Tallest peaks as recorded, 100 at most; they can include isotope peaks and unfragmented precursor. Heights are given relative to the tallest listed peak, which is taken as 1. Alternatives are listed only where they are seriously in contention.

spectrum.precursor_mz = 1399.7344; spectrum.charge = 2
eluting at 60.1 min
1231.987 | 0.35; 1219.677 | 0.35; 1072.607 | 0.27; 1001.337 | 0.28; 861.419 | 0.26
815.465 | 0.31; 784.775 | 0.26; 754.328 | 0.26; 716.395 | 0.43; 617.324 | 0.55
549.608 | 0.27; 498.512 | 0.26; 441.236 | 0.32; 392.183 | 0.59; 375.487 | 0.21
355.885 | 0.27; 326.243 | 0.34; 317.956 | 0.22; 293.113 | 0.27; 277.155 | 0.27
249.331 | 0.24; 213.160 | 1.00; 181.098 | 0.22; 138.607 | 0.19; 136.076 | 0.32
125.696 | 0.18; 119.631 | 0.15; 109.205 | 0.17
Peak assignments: 617.324 -> y5; 716.395 -> y6 +V; 815.465 -> y7 +V; 1072.607 -> y10 +GSL; 1219.677 -> y11 +F; 213.160 -> b2 +VL; 326.243 -> b3 +I; 277.155 -> int IY; 293.113 -> int YE; 441.236 -> int EPTL; 136.076 -> immonium Y
Best match: VLIYEPTLEDGTTFFGSLVVNDLQK [0.90]
Modifications: none
Formula: C129H200N28O41
Theoretical neutral mass: 2797.4426 Da
Precursor mass error: +4.2 ppm
Explained intensity: 50%
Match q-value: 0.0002
Residues whose order the peaks leave open: V1-L2, Y4-F14, G16-L18, N21-K25

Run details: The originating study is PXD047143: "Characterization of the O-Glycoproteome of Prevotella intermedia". This sample is of Prevotella intermedia ATCC 25611 = DSM 20706 origin. Cells lysed and fractionated; SDS-PAGE into 12 gel segments, in-gel trypsin digestion; Dionex UHPLC with Orbitrap Fusion Lumos, FAIMS, HCD/CID/ETD/EThcD. Conditions of this sample: strain: ATCC 25611. Protein cleavage by trypsin. Instrument | Orbitrap Fusion Lumos.